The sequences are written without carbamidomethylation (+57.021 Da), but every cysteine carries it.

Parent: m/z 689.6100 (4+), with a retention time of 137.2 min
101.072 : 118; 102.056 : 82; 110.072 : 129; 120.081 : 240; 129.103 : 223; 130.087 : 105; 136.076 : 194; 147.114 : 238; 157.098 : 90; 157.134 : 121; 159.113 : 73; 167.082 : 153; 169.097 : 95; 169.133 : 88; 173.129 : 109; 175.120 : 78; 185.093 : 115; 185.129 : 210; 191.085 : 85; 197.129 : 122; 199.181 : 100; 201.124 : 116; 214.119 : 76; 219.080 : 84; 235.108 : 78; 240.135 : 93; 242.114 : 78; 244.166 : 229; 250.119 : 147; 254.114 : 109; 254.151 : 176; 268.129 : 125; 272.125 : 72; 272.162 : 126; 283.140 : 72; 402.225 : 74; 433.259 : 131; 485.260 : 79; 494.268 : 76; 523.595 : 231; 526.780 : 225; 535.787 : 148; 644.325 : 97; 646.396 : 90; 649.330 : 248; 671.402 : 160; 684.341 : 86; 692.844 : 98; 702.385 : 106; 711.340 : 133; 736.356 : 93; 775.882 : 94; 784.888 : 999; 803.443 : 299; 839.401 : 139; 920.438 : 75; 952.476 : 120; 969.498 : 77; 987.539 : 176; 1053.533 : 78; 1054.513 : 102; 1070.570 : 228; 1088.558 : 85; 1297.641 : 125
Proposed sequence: PVVHPTATPSTVPSSPFTLQSDHQPK
Posterior probability: 99%
Runners-up: nothing close
Formula: C123H191N33O39; Error: +4.8 ppm; Cleavages seen: 16 of 25; Source protein: WW domain-containing adapter protein with coiled-coil (WAC, Q9BTA9); Protein positions: 252-277; Species: Homo sapiens; Observed mass: 2754.411 Da
Interpreted peaks:
101.072 : 118 [immonium Q]; 102.056 : 82 [?]; 110.072 : 129 [immonium H]; 120.081 : 240 [immonium F]; 129.103 : 223 [y1-H2O]; 130.087 : 105 [y1-NH3]; 136.076 : 194 [?]; 147.114 : 238 [y1]; 157.098 : 90 [internal PS-CO]; 157.134 : 121 [?]; 159.113 : 73 [?]; 167.082 : 153 [internal PS-H2O]; 169.097 : 95 [?]; 169.133 : 88 [a2]; 173.129 : 109 [internal TV-CO]; 175.120 : 78 [?]; 185.093 : 115 [internal PS]; 185.129 : 210 [?]; 191.085 : 85 [?]; 197.129 : 122 [b2]; 199.181 : 100 [?]; 201.124 : 116 [internal TV]; 214.119 : 76 [?]; 219.080 : 84 [?]; 235.108 : 78 [?]; 240.135 : 93 [?]; 242.114 : 78 [?]; 244.166 : 229 [y2]; 250.119 : 147 [?]; 254.114 : 109 [internal PSS-H2O]; 254.151 : 176 [?]; 268.129 : 125 [?]; 272.125 : 72 [internal PSS]; 272.162 : 126 [?]; 283.140 : 72 [?]; 402.225 : 74 [b8^2]; 433.259 : 131 [b4]; 485.260 : 79 [b10-H2O^2]; 494.268 : 76 [b10^2]; 523.595 : 231 [y14^3]; 526.780 : 225 [?]; 535.787 : 148 [b11-H2O^2]; 644.325 : 97 [?]; 646.396 : 90 [?]; 649.330 : 248 [y11^2]; 671.402 : 160 [?]; 684.341 : 86 [y12-NH3^2]; 692.844 : 98 [y12^2]; 702.385 : 106 [b7]; 711.340 : 133 [y6]; 736.356 : 93 [y13^2]; 775.882 : 94 [y14-H2O^2]; 784.888 : 999 [y14^2]; 803.443 : 299 [b8]; 839.401 : 139 [y7]; 920.438 : 75 [?]; 952.476 : 120 [y8]; 969.498 : 77 [b10-H2O]; 987.539 : 176 [b10]; 1053.533 : 78 [y9]; 1054.513 : 102 [y20-NH3^2]; 1070.570 : 228 [b11-H2O]; 1088.558 : 85 [b11]; 1297.641 : 125 [y11]

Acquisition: The sample was sourced from Homo sapiens. Sample conditions: material: cell line; strain: IGROV1CP. The peptides result from digestion with trypsin. Ion dissociation was performed by HCD.